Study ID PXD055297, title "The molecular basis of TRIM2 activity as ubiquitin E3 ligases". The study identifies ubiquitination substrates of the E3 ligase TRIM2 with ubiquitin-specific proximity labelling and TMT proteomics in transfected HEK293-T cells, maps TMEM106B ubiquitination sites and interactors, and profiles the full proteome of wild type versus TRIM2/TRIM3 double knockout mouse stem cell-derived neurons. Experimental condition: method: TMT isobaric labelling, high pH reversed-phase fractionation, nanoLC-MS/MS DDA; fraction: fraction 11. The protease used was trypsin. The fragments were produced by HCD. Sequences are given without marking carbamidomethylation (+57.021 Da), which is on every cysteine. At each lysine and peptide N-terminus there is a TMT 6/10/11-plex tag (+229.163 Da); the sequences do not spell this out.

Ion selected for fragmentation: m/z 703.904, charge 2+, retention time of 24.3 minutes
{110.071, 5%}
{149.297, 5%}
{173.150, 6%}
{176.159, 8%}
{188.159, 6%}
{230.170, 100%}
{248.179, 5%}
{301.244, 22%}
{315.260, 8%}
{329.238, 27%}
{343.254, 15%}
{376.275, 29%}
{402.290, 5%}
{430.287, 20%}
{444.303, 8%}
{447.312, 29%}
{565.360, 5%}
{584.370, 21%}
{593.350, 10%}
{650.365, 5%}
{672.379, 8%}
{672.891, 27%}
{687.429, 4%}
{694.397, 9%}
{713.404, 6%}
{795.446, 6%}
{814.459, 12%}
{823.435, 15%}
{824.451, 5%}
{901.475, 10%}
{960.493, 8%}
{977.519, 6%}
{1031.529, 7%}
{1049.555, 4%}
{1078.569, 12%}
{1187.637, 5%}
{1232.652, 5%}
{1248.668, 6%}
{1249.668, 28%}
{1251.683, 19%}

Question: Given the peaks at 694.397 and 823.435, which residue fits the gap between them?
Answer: Observed difference: 129.038. Matching residue: glutamate (E). Residue mass: 129.043.

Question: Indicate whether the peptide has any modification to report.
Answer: Nope.

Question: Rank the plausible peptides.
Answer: VTYTEHAK (near certain)

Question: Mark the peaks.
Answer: y1 +K at 376.28 | y2 +A at 447.31 | y3 +H at 584.37 | y4 +E at 713.40 | y5 +T at 814.46 | y6 +Y at 977.52 | y7 +T at 1078.57 | b1 +V at 329.24 | b2 +T at 430.29 | b3 +Y at 593.35 | b4 +T at 694.40 | b5 +E at 823.44 | b6 +H at 960.49 | b7 +A at 1031.53 | a1 at 301.24 | a2 at 402.29 | a3 at 565.36 | a5 at 795.45 | immonium H at 110.07 | tag ion at 230.17

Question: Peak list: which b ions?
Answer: b1, b2, b3, b4, b5, b6 and b7.

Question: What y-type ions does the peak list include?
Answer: y1, y2, y3, y4, y5, y6 and y7.

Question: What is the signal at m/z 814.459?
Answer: m/z 814.459 is identified as y5, representing the last 5 residues (TEHAK), charge 1+.

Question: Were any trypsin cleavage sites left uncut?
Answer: There are none.